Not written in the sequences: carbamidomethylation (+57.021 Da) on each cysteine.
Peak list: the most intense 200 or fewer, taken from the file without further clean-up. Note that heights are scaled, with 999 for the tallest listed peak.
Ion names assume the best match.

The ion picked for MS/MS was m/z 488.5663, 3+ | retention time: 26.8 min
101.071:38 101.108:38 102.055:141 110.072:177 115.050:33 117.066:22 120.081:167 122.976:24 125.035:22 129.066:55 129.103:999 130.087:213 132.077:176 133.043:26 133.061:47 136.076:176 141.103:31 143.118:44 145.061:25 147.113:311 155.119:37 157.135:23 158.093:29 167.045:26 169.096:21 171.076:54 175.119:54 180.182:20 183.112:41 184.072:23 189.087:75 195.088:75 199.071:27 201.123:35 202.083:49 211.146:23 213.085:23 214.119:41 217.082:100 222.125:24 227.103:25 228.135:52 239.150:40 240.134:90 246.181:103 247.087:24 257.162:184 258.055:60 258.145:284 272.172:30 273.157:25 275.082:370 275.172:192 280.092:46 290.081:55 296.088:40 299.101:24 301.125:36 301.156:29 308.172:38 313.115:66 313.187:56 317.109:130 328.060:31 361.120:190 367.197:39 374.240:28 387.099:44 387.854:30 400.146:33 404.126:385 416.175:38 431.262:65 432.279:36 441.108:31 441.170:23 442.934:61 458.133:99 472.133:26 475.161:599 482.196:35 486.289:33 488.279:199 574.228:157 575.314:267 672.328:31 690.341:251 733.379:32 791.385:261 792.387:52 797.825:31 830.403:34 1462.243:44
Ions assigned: 147.113 y1 +K, 275.172 y2 +Q, 374.240 y3 +V, 431.262 y4 +G, 575.314 y6 +SG, 690.341 y7 +D, 791.385 y8 +T, 275.082 b2 +NC, 404.126 b3 +E, 475.161 b4 +A, 574.228 b5 +V, 129.103 y1-H2O, 130.087 y1-NH3, 257.162 y2-H2O, 258.145 y2-NH3, 672.328 y7-H2O, 258.055 b2-NH3, 387.099 b3-NH3, 458.133 b4-NH3, 247.087 a2, 115.050 int. GG, 117.066 int. SG-CO, 145.061 int. SG, 183.112 int. VT-H2O, 184.072 int. SGG-H2O, 189.087 int. TD-CO, 199.071 int. TD-H2O, 201.123 int. VT, 202.083 int. SGG, 214.119 int. GGV, 217.082 int. TD, 228.135 int. VQ, 290.081 int. CE, 317.109 int. DSGG, 361.120 int. CEA, 101.071 imm(Q), 101.108 imm(K), 102.055 imm(E), 133.043 imm(C(cam)), 792.387 y8 iso1
Match: NCEAVVTDSGGVQK, secure
Modified residues: only the fixed ones; Molecular formula: C58H98N18O24S; Monoisotopic mass: 1462.6722 Da; Error: +3.3 ppm; Share of listed intensity explained: 69%; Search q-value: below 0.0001; Residues the ladder does not order: N1-C2, S9-G10

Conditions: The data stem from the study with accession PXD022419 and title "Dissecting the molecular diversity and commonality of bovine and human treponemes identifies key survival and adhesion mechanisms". Experimental condition: material: cell pellet. The digesting enzyme was trypsin. Source instrument: Q Exactive.